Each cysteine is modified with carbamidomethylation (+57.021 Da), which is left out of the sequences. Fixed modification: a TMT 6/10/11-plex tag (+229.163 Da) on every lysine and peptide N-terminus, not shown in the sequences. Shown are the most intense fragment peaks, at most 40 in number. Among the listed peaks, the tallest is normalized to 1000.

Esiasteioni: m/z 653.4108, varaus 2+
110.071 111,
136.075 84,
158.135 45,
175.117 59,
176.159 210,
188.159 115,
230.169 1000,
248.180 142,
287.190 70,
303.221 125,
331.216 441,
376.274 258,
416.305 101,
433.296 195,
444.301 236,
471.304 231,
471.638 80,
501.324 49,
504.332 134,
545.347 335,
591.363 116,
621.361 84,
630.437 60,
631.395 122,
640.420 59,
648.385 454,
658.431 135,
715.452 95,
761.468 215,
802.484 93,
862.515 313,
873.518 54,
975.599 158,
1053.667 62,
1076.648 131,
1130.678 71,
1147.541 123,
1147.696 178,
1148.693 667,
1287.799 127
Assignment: TITIGSAGK (confident, 99%)
Formula: C52[13C]8H106N12[15N]2O17
Mass error: +0.1 ppm
Share of listed intensity explained: 62%
From protein: Aminotransferase class I/classII large domain-containing protein (NEMVEDRAFT_v1g173158, A7SQB8)
Organism: Nematostella vectensis
Order not fixed by the main ion series: none
Fragment matches:
230.17,intact tag
303.22,a1
331.22,b1
376.27,y1
416.31,a2
433.30,y2
444.30,b2
504.33,y3
545.35,b3
591.36,y4
630.44,a4
640.42,b4-H2O
648.39,y5
658.43,b4
715.45,b5
761.47,y6
802.48,b6
862.52,y7
873.52,b7
975.60,y8

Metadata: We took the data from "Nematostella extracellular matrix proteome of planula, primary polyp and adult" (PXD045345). The sample material stems from Nematostella vectensis. Experimental condition: material: decellularized mesoglea (extracellular matrix). The digesting enzyme was trypsin. MS/MS acquired on Q Exactive.